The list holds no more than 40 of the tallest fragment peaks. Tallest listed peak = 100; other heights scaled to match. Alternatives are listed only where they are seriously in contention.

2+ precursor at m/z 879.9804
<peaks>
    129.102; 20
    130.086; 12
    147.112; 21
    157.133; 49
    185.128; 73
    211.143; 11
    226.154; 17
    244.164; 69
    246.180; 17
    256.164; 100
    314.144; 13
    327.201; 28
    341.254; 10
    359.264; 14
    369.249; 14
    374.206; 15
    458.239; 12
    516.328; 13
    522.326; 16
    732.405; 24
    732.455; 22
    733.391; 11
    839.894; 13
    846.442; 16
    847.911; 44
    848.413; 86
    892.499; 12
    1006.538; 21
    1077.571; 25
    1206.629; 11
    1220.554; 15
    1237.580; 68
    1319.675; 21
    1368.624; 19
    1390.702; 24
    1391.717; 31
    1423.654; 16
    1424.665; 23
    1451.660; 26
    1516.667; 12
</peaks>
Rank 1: AIAIANQANC(cam)PLYIVK [99%]
Modifications: carbamidomethylation on C10; Mass error: -2.0 ppm; Intensity explained: 51%; Cleavages seen: 12 of 15; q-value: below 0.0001; Protein: dihydropyrimidinase (MEDL_35967, A0A8S3SMY3)
Matched peaks:
ion	m/z
y1	147.112
y2	246.180
y3	359.264
y4	522.326
y6	732.455
y7	892.499
y8	1006.538
y9	1077.571
y11	1319.675
y12	1390.702
b2	185.128
b3	256.164
b4	369.249
y1-H2O	129.102
y1-NH3	130.086
y3-H2O	341.254
a2	157.133
internal-PL	211.143
internal-ANQ	314.144
internal-PLY	374.206
y12 isotope	1391.717
Another precursor seems to contribute: RVFITDNFEDMM(ox)PK (2+), giving y2 244.164, b4 516.328, b6 732.405, b7 846.442, b10 1237.580, b11 1368.624

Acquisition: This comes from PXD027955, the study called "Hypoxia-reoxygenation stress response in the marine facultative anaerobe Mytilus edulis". Sampled organism(s): Mytilus edulis. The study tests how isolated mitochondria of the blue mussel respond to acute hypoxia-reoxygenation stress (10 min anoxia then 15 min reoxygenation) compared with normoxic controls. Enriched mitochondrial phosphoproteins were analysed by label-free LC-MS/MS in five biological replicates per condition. Recorded for this sample: material: digestive gland mitochondria; extract: phosphoprotein enrichment; treatment: hypoxia-reoxygenation (10 min anoxia, 15 min reoxygenation). The proteins had been digested by trypsin. Instrument of acquisition: Q Exactive.